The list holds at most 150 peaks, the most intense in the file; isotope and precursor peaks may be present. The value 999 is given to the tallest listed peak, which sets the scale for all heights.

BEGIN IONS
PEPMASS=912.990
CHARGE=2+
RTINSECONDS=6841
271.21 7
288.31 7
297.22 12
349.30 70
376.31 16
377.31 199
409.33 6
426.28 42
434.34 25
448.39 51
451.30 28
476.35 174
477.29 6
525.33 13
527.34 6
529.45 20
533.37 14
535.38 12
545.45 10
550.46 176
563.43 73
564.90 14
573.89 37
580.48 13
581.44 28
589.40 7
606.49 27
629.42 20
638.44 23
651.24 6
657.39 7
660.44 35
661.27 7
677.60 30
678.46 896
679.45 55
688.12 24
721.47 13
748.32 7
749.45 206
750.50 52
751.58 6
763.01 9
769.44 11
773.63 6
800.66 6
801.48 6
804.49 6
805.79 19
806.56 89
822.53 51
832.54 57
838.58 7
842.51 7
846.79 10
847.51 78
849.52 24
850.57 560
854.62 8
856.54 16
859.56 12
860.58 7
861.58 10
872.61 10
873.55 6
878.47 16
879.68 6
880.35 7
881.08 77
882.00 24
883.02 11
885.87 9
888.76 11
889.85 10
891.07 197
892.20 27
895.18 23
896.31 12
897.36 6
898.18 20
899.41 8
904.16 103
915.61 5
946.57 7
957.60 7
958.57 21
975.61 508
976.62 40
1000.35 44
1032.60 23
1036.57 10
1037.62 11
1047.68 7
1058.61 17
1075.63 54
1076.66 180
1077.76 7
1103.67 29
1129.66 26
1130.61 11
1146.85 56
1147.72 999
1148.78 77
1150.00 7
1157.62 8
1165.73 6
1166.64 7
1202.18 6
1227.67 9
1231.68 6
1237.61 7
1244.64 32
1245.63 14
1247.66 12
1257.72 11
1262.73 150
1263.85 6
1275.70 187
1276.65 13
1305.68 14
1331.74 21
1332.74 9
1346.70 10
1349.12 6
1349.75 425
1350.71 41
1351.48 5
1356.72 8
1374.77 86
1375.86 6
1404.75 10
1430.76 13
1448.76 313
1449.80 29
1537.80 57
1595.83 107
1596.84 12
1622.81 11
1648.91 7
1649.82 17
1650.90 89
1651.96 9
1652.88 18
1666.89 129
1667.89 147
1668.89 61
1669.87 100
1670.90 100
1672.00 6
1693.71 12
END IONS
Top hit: (tmt)-FVSDATPQAEVYLR
P(correct): 0.99
Alternatives: none in contention
PTMs: a TMT 6/10/11-plex tag on the N-terminus; Calculated monoisotopic mass: 1823.9621 Da; Intensity explained: 72%; Bonds covered: 12 of 13; Protein: TBC1 domain family member 7 (TBC1D7, Q9P0N9); Location: 97-110; Neutral mass: 1823.965 Da; Residues the ladder does not order: P7-Q8
Matched peaks: a1 349.30 | b1 377.31 | y3-NH3 434.34 | a2 448.39 | y3 451.30 | b2 476.35 | b2 13C 477.29 | y4 550.46 | b3 563.43 | b4-H2O 660.44 | b4-H2O 13C 661.27 | b4 678.46 | y5 679.45 | b5 749.45 | y6 750.50 | y6 13C 751.58 | a6 822.53 | b6-H2O 832.54 | b6 850.57 | precursor-H2O²⁺ 904.16 | y8-NH3 958.57 | y8 975.61 | y8 13C 976.62 | b8 1075.63 | y9 1076.66 | y9 13C 1077.76 | y10 1147.72 | y10 13C 1148.78 | y11-H2O 1244.64 | y11-H2O 13C 1245.63 | y11 1262.73 | y11 13C 1263.85 | b10 1275.70 | b10 13C 1276.65 | y12-H2O 1331.74 | y12 1349.75 | y12 13C 1350.71 | b11 1374.77 | b11 13C 1375.86 | y13 1448.76 | y13 13C 1449.80 | b12 1537.80 | b13 1650.90 | b13 13C 1651.96

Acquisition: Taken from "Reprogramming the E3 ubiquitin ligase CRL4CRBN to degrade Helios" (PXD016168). Source organism: Homo sapiens. Sample details: run type: fraction series; strain: Jurkat; material: cells; health: T-cell acute lymphoblastic leukemia cell line; time: 4 hours; tmt channels: vehicle (DMSO) x3, ALV1 1 µM, ALV2 1 µM; fraction: 8. Digest: trypsin. Precursors were fragmented using CID; instrument: Orbitrap Fusion Lumos. Fragments were measured at unit resolution, so match them within 0.5 m/z.